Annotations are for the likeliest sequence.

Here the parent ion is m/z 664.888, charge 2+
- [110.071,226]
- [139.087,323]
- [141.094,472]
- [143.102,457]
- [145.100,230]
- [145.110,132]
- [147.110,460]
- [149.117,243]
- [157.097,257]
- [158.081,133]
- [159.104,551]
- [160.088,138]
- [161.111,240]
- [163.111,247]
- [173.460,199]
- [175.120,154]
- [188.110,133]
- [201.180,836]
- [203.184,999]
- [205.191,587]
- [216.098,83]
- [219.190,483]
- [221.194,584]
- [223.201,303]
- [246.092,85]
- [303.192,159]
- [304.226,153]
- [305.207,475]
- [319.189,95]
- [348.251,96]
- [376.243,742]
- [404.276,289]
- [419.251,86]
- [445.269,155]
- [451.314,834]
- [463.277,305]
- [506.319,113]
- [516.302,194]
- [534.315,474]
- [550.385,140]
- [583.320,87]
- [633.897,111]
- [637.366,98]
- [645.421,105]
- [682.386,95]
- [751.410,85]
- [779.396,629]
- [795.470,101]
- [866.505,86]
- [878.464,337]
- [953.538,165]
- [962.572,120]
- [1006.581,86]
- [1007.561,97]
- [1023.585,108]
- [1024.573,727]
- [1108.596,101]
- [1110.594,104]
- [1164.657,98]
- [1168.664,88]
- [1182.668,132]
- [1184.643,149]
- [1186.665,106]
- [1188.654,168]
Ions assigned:
451.314 → y1
550.385 → y2
795.470 → y4
866.505 → y5
953.538 → y6
376.243 → b1
463.277 → b2
534.315 → b3
779.396 → b5
878.464 → b6
445.269 → b2-H2O
516.302 → b3-H2O
348.251 → a1
506.319 → a3
Best hit: [iTRAQ8plex]-ASAMNVK[iTRAQ8plex]
Chance of being right: 95%
Modifications: an iTRAQ 8-plex tag on the N-terminus and an iTRAQ 8-plex tag on K7; Monoisotopic mass: 1327.7743 Da; Matched intensity: 26%; Stretches of unproven order: M4-N5

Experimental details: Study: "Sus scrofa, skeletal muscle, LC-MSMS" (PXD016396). Taxonomy: Sus scrofa domesticus. Conditions of this sample: run type: fraction series; strain: Duroc x Landrace x Large White crossbred; material: longissimus dorsi skeletal muscle; multiplexed diets: control (1.31% lysine), lysine deficiency (0.83% lysine), lysine rescue, pooled reference; fraction: 14. The peptides come from proteins digested with trypsin. Instrument = Orbitrap Fusion; fragmentation = HCD.